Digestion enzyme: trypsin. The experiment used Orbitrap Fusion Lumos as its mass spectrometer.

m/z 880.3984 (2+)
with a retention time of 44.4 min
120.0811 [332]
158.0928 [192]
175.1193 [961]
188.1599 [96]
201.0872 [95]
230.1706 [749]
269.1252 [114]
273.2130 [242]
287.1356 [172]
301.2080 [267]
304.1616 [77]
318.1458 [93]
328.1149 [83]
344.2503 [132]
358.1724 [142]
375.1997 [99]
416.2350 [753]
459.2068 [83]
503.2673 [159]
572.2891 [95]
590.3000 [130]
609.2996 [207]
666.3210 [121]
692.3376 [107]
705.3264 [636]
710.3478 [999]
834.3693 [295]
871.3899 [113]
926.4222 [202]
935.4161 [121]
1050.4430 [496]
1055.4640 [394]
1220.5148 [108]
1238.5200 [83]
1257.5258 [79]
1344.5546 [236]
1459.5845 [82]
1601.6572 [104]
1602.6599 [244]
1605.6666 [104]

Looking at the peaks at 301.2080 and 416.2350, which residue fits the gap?
Observed 115.0270, residue mass 115.0269, matched to aspartate (D).

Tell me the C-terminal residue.
Arginine, i.e. R.

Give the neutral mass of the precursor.
1758.782 Da = 2 × (m/z − 1.00728).

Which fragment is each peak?
120.0811  immonium F
158.0928  y1-NH3
175.1193  y1
201.0872  internal AE
230.1706  cleaved tag
273.2130  a1
287.1356  y2-NH3
301.2080  b1
304.1616  y2
358.1724  y3-NH3
375.1997  y3
416.2350  b2
503.2673  b3
572.2891  b4-H2O
590.3000  b4
609.2996  y5
692.3376  y6-H2O
705.3264  b5
710.3478  y6
834.3693  b6
871.3899  precursor-H2O(2+)
926.4222  y8
935.4161  b7
1050.4430  b8
1055.4640  y9
1220.5148  b10-H2O
1238.5200  b10
1257.5258  y11
1344.5546  y12
1459.5845  y13

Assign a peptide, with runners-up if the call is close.
(+229.16)-ADSSDETDTSFAER
Estimated probability: 0.99
Close rivals: none found